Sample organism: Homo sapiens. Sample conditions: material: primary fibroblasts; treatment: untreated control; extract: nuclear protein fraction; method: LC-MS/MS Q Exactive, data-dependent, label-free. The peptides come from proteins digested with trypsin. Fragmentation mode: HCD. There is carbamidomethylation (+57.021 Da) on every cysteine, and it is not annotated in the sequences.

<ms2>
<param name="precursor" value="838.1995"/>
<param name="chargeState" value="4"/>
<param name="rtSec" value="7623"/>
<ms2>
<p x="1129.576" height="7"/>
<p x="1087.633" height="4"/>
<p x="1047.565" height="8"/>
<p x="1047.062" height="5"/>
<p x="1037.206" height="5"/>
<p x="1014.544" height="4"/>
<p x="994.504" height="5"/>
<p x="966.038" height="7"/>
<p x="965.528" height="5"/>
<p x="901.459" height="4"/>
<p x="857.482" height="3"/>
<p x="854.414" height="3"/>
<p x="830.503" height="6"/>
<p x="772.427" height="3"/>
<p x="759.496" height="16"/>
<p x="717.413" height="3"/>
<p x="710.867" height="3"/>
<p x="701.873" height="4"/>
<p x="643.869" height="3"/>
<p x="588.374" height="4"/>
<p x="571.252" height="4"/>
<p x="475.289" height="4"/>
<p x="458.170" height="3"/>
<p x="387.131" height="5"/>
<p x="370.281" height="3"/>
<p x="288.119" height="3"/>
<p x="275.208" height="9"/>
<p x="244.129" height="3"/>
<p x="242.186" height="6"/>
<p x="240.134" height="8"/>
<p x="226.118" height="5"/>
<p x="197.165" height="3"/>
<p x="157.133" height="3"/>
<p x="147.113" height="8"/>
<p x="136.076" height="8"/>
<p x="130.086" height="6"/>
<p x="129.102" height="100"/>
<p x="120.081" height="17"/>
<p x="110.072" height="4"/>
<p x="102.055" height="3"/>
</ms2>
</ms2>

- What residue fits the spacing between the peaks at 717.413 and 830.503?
  gap=113.090; residue=leucine or isoleucine (L/I); residue mass=113.084

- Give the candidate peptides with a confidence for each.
  KLKGTEDELDKYSEALKDAQEKLELAEKK, 99%

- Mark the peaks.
  147.113 y1
275.208 y2
475.289 y4
588.374 y5
717.413 y6
830.503 y7
1087.633 y9
643.869 y11^2+
857.482 y15^2+
965.528 y17^2+
1047.062 y18^2+
242.186 b2
370.281 b3
772.427 b7
901.459 b8
1014.544 b9
1129.576 b10
710.867 b12^2+
854.414 b15^2+
129.102 y1-18
130.086 y1-17
701.873 b12-18^2+
288.119 int(GTE)
102.055 imm E
136.076 imm Y
966.038 y17^2+ 13C
1047.565 y18^2+ 13C

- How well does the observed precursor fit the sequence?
  m/z (calc) = 838.1989; error = +0.7 ppm.

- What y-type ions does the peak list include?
  y1, y2, y4, y5, y6, y7, y9, y11, y15, y17 and y18.

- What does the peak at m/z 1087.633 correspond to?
  You are looking at y9 at m/z 1087.633, which corresponds to the last 9 residues (EKLELAEKK), charge 1+.

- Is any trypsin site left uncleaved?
  Missed sites: 6, after K1, K3, K11, K17, K22 and K28.